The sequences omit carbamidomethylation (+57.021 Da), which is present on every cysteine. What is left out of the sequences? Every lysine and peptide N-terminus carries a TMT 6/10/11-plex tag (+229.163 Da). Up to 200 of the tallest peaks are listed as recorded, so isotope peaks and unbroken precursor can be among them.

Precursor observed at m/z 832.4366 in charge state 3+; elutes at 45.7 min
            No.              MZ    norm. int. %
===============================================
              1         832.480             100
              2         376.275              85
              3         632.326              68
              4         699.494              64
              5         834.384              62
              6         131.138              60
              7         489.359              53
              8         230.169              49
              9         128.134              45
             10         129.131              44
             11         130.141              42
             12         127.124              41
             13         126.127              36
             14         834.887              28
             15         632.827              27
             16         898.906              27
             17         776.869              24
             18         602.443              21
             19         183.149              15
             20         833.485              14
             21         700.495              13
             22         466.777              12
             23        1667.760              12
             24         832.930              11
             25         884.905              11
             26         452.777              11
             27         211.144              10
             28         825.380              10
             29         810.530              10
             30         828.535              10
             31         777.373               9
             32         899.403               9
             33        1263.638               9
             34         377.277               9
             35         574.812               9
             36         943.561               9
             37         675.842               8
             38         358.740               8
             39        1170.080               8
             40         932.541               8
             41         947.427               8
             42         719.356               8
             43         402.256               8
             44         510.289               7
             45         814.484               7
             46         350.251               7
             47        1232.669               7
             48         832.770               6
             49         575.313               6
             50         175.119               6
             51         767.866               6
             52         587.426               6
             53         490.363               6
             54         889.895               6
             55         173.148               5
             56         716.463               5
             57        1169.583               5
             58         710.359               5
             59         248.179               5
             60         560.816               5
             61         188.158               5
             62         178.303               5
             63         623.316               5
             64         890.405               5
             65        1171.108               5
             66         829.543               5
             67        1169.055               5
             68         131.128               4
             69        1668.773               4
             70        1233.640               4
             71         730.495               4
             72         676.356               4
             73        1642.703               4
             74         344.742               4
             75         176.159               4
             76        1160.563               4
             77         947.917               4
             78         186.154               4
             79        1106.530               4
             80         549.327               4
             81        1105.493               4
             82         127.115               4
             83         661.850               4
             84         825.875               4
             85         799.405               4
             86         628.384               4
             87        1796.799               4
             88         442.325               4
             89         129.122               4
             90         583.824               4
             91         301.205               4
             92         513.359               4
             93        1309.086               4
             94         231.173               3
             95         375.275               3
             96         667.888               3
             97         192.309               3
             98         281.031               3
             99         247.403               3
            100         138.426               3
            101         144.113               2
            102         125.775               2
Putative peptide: KESESEDSSDDEPLIK [confident, 99%]
PTMs: only the fixed ones
Explained intensity: 76%
Cleavages seen: 15 of 15
Observed mass: 2494.288 Da
Annotated peaks: 376.275 -> y1; 632.326 -> b7^2; 699.494 -> y4; 834.384 -> b11^2; 131.138 -> reporter ion; 489.359 -> y2; 230.169 -> whole tag; 128.134 -> reporter ion; 129.131 -> reporter ion; 130.141 -> reporter ion; 127.124 -> reporter ion; 126.127 -> reporter ion; 834.887 -> b11^2 13C; 632.827 -> b7^2 13C; 898.906 -> b12^2; 776.869 -> b10^2; 602.443 -> y3; 183.149 -> PL-CO internal; 700.495 -> y4 13C; 466.777 -> b4^2; 1667.760 -> b11; 211.144 -> PL internal; 825.380 -> b11-H2O^2; 810.530 -> y5-H2O; 828.535 -> y5; 777.373 -> b10^2 13C; 899.403 -> b12^2 13C; 1263.638 -> b7; 377.277 -> y1 13C; 574.812 -> b6^2; 943.561 -> y6; 675.842 -> b8^2; 358.740 -> b2^2; 932.541 -> b4; 947.427 -> b13^2; 719.356 -> b9^2; 402.256 -> b3^2; 510.289 -> b5^2; 350.251 -> y4^2; 1232.669 -> y9; 575.313 -> b6^2 13C; 767.866 -> b10-H2O^2; 587.426 -> b1; 490.363 -> y2 13C; 889.895 -> b12-H2O^2; 716.463 -> b2; 710.359 -> b9-H2O^2; 623.316 -> b7-H2O^2; 829.543 -> y5 13C; 1668.773 -> b11 13C; 825.875 -> b11-H2O^2 13C; 1796.799 -> b12; 231.173 -> whole tag 13C

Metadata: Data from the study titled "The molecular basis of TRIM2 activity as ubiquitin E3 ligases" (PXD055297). Species listed for the study: Homo sapiens and Mus musculus. Sample details: method: TMT isobaric labelling, high pH reversed-phase fractionation, nanoLC-MS/MS DDA; fraction: fraction 7. Protease used: trypsin. The fragmentation method was HCD.